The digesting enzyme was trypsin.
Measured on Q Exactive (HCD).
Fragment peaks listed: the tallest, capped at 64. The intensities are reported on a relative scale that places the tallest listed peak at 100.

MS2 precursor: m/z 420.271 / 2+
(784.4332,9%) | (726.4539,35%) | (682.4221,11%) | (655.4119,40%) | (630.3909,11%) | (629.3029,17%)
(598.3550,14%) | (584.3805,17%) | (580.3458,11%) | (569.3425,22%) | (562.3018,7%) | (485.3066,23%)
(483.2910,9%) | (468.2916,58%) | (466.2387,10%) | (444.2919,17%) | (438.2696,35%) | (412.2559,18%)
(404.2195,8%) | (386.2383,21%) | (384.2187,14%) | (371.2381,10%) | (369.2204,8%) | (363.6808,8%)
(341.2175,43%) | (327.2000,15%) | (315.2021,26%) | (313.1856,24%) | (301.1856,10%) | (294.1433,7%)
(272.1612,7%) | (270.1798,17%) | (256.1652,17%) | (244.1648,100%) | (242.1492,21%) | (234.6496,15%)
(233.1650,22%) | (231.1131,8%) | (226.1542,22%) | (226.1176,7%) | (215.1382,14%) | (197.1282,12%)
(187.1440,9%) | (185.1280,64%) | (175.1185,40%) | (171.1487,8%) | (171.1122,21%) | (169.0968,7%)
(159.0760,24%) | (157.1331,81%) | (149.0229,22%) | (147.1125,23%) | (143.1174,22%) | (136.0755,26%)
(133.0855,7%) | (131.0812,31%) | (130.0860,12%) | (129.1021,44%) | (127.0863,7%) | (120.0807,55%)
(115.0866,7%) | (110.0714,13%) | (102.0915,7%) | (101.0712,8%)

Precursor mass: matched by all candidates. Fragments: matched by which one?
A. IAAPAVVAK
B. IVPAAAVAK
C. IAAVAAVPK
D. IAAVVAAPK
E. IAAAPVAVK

Answer: D
Number of matched b and y ions: 7 for A, 2 for B, 8 for C, 10 for D and 7 for E.

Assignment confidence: 99%
Fragment ions: y1 +K 147.1125, y2 +P 244.1648, y3 +A 315.2021, y4 +A 386.2383, y5 +V 485.3066, y6 +V 584.3805, y7 +A 655.4119, y8 +A 726.4539, b2 +IA 185.1280, b3 +A 256.1652, y1-H2O 129.1021, y1-NH3 130.0860, y2-H2O 226.1542, a2 157.1331, int. AAV 242.1492, int. AVV 270.1798, int. AAVV 341.2175